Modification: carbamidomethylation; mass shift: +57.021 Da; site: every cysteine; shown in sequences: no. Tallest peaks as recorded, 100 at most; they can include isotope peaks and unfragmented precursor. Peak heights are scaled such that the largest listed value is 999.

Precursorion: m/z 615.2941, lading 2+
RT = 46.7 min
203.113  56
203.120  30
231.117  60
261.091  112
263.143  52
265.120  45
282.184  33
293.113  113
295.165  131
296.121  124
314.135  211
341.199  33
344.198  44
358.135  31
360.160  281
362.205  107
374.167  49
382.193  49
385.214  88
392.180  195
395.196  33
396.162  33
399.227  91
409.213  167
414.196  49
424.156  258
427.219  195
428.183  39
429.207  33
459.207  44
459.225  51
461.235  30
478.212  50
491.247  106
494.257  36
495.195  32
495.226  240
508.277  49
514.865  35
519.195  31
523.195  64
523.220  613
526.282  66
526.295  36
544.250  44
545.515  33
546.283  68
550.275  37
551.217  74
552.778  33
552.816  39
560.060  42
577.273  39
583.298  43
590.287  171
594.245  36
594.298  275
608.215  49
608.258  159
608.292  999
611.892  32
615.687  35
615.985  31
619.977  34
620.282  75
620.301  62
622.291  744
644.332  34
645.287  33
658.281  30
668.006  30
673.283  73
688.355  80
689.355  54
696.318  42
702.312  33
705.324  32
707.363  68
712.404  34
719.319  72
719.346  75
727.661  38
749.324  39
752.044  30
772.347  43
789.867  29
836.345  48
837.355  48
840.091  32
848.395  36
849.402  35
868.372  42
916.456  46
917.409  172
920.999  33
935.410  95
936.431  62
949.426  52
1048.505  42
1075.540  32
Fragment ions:
| m/z | ion |
|---|---|
| 295.17 | y2 |
| 382.19 | y3 |
| 608.29 | y5 |
| 707.36 | y6 |
| 231.12 | b2 |
| 360.16 | b3 |
| 523.22 | b4 |
| 622.29 | b5 |
| 719.35 | b6 |
| 848.40 | b7 |
| 935.41 | b8 |
| 1048.51 | b9 |
| 590.29 | y5-H2O |
| 917.41 | b8-H2O |
| 203.12 | a2 |
| 495.23 | a4 |
| 594.30 | a5 |
| 314.14 | internal-PES |
| 392.18 | internal-EYV |
| 424.16 | internal-MEY |
| 427.22 | internal-PESL |
| 849.40 | b7 iso1 |
Peptide call: VMEYVPESLY, 99%
Mods: none | Formula: C57H84N10O18S | Calculated mass: 1228.5686 Da | Precursor error: +4.1 ppm | Bond coverage: 8 of 9 | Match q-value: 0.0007 | Precursor neutral mass: 1228.574 Da | Order not shown by the fragments: V1-M2

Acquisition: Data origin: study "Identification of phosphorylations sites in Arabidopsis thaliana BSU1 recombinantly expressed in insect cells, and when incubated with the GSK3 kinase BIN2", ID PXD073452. The analysed material came from Arabidopsis thaliana. Proteins were cut into peptides with chymotrypsin.